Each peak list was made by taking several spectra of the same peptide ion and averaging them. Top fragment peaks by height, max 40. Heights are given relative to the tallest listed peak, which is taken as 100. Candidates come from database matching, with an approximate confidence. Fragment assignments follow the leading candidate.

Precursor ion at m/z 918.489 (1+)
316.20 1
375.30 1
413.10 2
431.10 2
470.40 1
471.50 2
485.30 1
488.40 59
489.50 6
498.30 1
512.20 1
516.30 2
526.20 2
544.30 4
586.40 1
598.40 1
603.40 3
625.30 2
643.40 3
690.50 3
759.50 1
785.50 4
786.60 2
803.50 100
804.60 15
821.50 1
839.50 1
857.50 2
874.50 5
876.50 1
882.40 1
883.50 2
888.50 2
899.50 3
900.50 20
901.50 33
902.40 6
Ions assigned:
- 488.40: y4
- 489.50: y4 isotope
- 544.30: b5
- 603.40: y5
- 625.30: b6-18
- 643.40: b6
- 690.50: y6
- 803.50: y7
- 804.60: y7 isotope
- 900.50: precursor-18
- 901.50: precursor-17
Match: DLSDLVTR
Estimated probability: 99%
Molecular formula: C38H67N11O15
Calculated mass: 917.4818 Da
Protein: Apolipoprotein B (APOB, P11682)
Protein positions: 225-232
Species: Gallus gallus
Order not shown by the fragments: T7-R8

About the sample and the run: This one is from Gallus gallus. Spectra were acquired by CID fragmentation. MS2 resolution: low (0.5 m/z tolerance).